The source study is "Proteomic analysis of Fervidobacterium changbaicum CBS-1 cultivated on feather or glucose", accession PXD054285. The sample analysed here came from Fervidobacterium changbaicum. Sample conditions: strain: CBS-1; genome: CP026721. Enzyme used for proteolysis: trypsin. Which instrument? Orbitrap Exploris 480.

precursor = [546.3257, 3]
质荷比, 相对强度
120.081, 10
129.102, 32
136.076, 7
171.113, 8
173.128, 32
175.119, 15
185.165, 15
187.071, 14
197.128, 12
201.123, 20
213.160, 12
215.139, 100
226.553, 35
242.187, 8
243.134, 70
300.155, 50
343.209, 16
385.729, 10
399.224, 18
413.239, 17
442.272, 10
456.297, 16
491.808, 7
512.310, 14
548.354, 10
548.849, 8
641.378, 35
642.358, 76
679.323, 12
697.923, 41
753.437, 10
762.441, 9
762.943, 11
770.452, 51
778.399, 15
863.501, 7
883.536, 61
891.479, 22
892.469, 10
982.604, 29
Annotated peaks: 175.12 -> y1, 343.21 -> y3, 456.30 -> y4, 642.36 -> y6, 770.45 -> y7, 385.73 -> y7++, 883.54 -> y8, 442.27 -> y8++, 982.60 -> y9, 491.81 -> y9++, 641.38 -> y12++, 697.92 -> y13++, 762.44 -> y14++, 243.13 -> b2, 413.24 -> b4, 215.14 -> a2, 171.11 -> internal IG, 185.17 -> internal LV-CO, 187.07 -> internal GE, 213.16 -> internal LV, 242.19 -> internal LK, 300.16 -> internal EIG, 399.22 -> internal GELV, 762.94 -> y14++ iso1
Proposed sequence: LEIGELVLKGEIPAR (prob. 99%)
Intensity explained: 73%; Bond coverage: 11 of 14; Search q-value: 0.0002; Source protein: Amidohydrolase (CBS1_09760, A0ABX5QU55); Position in protein: 207-221; Neutral mass: 1635.955 Da